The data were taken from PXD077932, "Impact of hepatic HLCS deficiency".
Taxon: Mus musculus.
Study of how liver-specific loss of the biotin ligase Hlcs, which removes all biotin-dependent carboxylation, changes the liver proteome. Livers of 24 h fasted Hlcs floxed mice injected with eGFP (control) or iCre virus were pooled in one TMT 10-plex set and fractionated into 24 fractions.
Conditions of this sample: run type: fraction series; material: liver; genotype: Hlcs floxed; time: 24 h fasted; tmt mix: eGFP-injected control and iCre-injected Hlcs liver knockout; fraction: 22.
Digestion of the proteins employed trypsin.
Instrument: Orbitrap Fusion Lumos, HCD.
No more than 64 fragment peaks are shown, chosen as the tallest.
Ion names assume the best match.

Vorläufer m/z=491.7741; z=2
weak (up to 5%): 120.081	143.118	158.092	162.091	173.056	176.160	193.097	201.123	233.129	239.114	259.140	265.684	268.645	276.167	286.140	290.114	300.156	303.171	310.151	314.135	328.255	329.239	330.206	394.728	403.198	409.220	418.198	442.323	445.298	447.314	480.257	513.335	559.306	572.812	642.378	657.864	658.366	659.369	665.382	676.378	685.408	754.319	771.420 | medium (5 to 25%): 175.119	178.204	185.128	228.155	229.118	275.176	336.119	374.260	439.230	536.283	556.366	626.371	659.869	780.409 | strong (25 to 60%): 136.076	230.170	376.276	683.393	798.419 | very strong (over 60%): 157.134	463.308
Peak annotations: 376.276 y1+ +K[TMT6plex], 463.308 y2+ +S, 626.371 y3+ +Y, 683.393 y4+ +G, 798.419 y5+ +D, 185.128 b2+ +AL, 300.156 b3+ +D, 445.298 y2-H2O+, 665.382 y4-H2O+, 780.409 y5-H2O+, 157.134 a2+, 173.056 int(DG), 201.123 int(LD-CO), 229.118 int(LD), 286.140 int(LDG), 336.119 int(DGY), 136.076 imm. Y, 230.170 intact tag
Call: ALDGYSK[TMT6plex]
How sure: near certain, 98%
Could also be: none found
Explained intensity: 70%
Backbone bonds with an ion: 5 of 6
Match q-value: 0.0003
Measured neutral mass: 981.534 Da